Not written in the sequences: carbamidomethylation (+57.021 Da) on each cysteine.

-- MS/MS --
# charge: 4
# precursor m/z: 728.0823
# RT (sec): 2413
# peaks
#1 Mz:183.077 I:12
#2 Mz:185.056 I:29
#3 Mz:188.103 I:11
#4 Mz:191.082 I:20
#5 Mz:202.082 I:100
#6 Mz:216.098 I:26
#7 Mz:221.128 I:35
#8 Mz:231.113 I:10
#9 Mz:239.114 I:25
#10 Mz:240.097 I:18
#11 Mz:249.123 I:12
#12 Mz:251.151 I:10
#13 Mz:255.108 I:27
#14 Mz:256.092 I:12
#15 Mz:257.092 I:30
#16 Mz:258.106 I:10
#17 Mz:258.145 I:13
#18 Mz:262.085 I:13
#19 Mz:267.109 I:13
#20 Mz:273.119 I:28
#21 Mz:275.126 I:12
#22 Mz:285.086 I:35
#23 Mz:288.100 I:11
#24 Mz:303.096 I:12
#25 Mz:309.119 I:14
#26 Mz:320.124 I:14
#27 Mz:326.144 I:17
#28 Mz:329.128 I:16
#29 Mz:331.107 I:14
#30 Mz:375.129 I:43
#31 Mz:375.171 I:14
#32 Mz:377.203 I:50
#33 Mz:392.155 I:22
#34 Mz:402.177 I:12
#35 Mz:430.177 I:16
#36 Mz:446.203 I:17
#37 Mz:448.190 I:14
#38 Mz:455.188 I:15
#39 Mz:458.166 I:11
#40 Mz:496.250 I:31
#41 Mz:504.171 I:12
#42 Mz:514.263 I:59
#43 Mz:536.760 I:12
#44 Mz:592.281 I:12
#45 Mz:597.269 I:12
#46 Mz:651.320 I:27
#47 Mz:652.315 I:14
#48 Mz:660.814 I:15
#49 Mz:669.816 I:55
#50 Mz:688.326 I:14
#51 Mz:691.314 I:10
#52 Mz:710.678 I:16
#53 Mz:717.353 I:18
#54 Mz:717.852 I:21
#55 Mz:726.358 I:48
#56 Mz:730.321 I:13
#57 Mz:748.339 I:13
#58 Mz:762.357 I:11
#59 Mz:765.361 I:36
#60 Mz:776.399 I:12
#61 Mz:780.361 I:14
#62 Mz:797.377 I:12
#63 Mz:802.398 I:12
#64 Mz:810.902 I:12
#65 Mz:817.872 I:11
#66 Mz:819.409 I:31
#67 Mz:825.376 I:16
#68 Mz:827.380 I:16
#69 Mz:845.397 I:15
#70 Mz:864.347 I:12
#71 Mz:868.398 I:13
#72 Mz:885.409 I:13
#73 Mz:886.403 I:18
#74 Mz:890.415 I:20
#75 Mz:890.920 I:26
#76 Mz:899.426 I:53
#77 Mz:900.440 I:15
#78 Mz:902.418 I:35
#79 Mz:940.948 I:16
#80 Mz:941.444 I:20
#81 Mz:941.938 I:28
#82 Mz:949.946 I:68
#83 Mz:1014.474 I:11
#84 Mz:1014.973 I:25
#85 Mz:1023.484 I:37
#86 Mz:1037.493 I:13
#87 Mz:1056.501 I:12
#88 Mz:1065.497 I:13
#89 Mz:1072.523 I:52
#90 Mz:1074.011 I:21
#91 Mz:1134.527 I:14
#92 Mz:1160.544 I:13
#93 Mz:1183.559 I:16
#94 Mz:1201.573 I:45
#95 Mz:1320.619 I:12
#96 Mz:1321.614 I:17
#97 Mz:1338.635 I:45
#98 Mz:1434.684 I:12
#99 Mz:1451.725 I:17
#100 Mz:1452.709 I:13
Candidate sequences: {"SNW(kyn)EAGNTFTCSVLHEGLHNHHTEK": 0.90}
PTMs: oxidation to kynurenine on W3
Molecular formula: C123H181N39O42S
Monoisotopic mass: 2908.2947 Da
Explained intensity: 70%
Bond coverage: 16 of 24
Residues whose order the peaks leave open: S1-N2, E4-N7, S12-V13, G17-L18, T23-K25
Assignments: 377.20 = y3; 514.26 = y4; 651.32 = y5; 765.36 = y6; 902.42 = y7; 1072.52 = y9; 536.76 = y9^2+; 1201.57 = y10; 1338.64 = y11; 669.82 = y11^2+; 1451.73 = y12; 726.36 = y12^2+; 819.41 = y14^2+; 899.43 = y15^2+; 949.95 = y16^2+; 1023.48 = y17^2+; 1074.01 = y18^2+; 202.08 = b2; 392.16 = b3; 864.35 = b8; 258.15 = y2-18; 496.25 = y4-18; 249.12 = y4-17^2+; 748.34 = y6-17; 885.41 = y7-17; 1183.56 = y10-18; 592.28 = y10-18^2+; 1320.62 = y11-18; 1321.61 = y11-17; 660.81 = y11-18^2+; 1434.68 = y12-17; 717.35 = y12-18^2+; 717.85 = y12-17^2+; 810.90 = y14-17^2+; 890.42 = y15-18^2+; 890.92 = y15-17^2+; 940.95 = y16-18^2+; 1014.47 = y17-18^2+; 1014.97 = y17-17^2+; 1065.50 = y18-17^2+; 185.06 = b2-17; 375.13 = b3-17; 504.17 = b4-17; 188.10 = internal-NT-28; 216.10 = internal-NT; 239.11 = internal-HT; 240.10 = internal-EAG-18; 251.15 = internal-LH; 255.11 = internal-GNT-18; 258.11 = internal-EAG; 262.09 = internal-TC; 267.11 = internal-HE; 273.12 = internal-GNT; 275.13 = internal-HH; 320.12 = internal-W(kyn)E; 941.44 = y16-18^2+ M+1; 941.94 = y16-18^2+ M+2

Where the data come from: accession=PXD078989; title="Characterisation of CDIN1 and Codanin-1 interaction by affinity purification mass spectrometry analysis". Taxon: Homo sapiens. Sample details: strain: HUDEP-2. Enzyme used for proteolysis: trypsin. These are HCD spectra acquired on Q Exactive.